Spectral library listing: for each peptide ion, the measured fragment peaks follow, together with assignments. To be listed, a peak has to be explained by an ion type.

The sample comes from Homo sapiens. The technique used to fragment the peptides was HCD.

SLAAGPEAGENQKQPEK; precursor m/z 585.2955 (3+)
<pre>
m/z 173.128 I 100 = a2
m/z 201.122 I 53 = b2
m/z 129.102 I 45 = y1-18
m/z 777.379 I 40 = y15^2+
m/z 706.341 I 38 = y13^2+
m/z 741.859 I 32 = y14^2+
m/z 373.207 I 27 = y3
m/z 677.830 I 24 = y12^2+
m/z 272.160 I 20 = b3
m/z 1057.524 I 16 = y9
m/z 580.287 I 14 = prec-17^3+ 2nd isotope
m/z 1128.550 I 11 = y10
m/z 227.102 I 10 = internal PE
m/z 579.952 I 10 = prec-17^3+ isotope
m/z 155.081 I 7 = internal GP
m/z 102.055 I 6 = imm(E)
m/z 298.139 I 5 = internal PEA
m/z 579.620 I 5 = prec-17^3+
m/z 355.159 I 5 = internal QPE
m/z 284.125 I 5 = internal GPE
m/z 501.270 I 5 = y4
m/z 343.200 I 5 = b4
</pre>
P(correct): 99%

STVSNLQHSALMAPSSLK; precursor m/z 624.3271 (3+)
<pre>
m/z 129.102 I 100 = y1-18
m/z 531.315 I 54 = y5
m/z 110.072 I 49 = imm(H)
m/z 189.087 I 44 = b2
m/z 161.092 I 42 = a2
m/z 147.113 I 32 = y1
m/z 602.353 I 31 = y6
m/z 792.416 I 30 = y15^2+
m/z 1004.544 I 27 = y10
m/z 733.390 I 25 = y7
m/z 171.077 I 25 = b2-18
m/z 1141.600 I 24 = y11
m/z 130.087 I 24 = y1-17
m/z 270.145 I 23 = b3-18
m/z 101.071 I 17 = imm(Q)
m/z 917.514 I 17 = y9
m/z 716.364 I 15 = y7-17
m/z 846.480 I 15 = y8
m/z 571.313 I 12 = y11^2+
m/z 841.952 I 12 = y16^2+
m/z 260.196 I 11 = y2
m/z 347.231 I 11 = y3
m/z 104.053 I 10 = imm(M)
m/z 315.166 I 10 = internal SNL
</pre>
P(correct): 99%

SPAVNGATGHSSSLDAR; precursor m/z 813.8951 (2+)
<pre>
m/z 246.156 I 100 = y2
m/z 1272.592 I 65 = y13
m/z 256.129 I 63 = b3
m/z 805.386 I 54 = prec-17^2+
m/z 1158.549 I 39 = y12
m/z 1030.493 I 37 = y10
m/z 929.444 I 36 = y9
m/z 636.801 I 27 = y13^2+
m/z 804.889 I 25 = prec-18^2+
m/z 735.360 I 24 = y7
m/z 1381.641 I 23 = b15
m/z 686.333 I 22 = y14^2+
m/z 185.092 I 20 = b2
m/z 327.203 I 19 = a4
m/z 1101.520 I 17 = y11
m/z 872.420 I 17 = y8
m/z 355.197 I 16 = b4
m/z 648.331 I 12 = y6
m/z 157.098 I 12 = a2
m/z 1255.570 I 11 = y13-17
m/z 175.119 I 11 = y1
m/z 1442.682 I 10 = y15
m/z 721.853 I 10 = y15^2+
m/z 1371.656 I 10 = y14
m/z 469.243 I 9 = b5
m/z 580.278 I 9 = b7-17
m/z 361.183 I 9 = y3
m/z 238.118 I 8 = b3-18
m/z 770.374 I 8 = y16^2+
m/z 892.433 I 8 = b10
m/z 579.781 I 5 = y12^2+
m/z 579.291 I 4 = b7-18
m/z 268.165 I 4 = internal PAV
m/z 979.454 I 4 = b11
m/z 1140.528 I 3 = y12-18
m/z 169.097 I 3 = internal PA
m/z 561.302 I 3 = y5
m/z 569.307 I 3 = a7
m/z 597.293 I 3 = b7
m/z 474.272 I 3 = y4
m/z 382.207 I 3 = internal PAVN
m/z 677.327 I 2 = y14-18^2+
m/z 508.257 I 2 = b6-18
</pre>
P(correct): 99%

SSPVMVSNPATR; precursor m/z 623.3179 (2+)
<pre>
m/z 875.441 I 100 = y8
m/z 645.332 I 53 = y6
m/z 744.400 I 51 = y7
m/z 169.134 I 40 = internal PV-28
m/z 197.129 I 32 = internal PV
m/z 974.509 I 27 = y9
m/z 328.169 I 15 = internal PVM
m/z 444.257 I 15 = y4
m/z 254.114 I 13 = b3-18
m/z 1071.561 I 10 = y10
m/z 558.296 I 8 = y5
m/z 427.231 I 8 = y4-17
m/z 175.119 I 8 = y1
m/z 371.192 I 7 = b4
m/z 536.284 I 6 = y10^2+
m/z 272.124 I 5 = b3
m/z 343.197 I 5 = a4
m/z 203.121 I 4 = internal VM-28
m/z 147.077 I 4 = a2
m/z 353.182 I 3 = b4-18
m/z 284.160 I 3 = internal SPV
m/z 858.414 I 3 = y8-17
m/z 364.187 I 3 = y7-17^2+
m/z 175.072 I 3 = b2
m/z 502.231 I 2 = b5
m/z 484.222 I 2 = b5-18
m/z 231.117 I 2 = internal VM
m/z 330.181 I 2 = y3-17
m/z 185.092 I 2 = internal SP
m/z 157.097 I 2 = internal SP-28
m/z 628.309 I 2 = y6-17
m/z 266.150 I 2 = internal SPV-18
m/z 857.428 I 2 = y8-18
m/z 541.273 I 1 = y5-17
</pre>
P(correct): 99%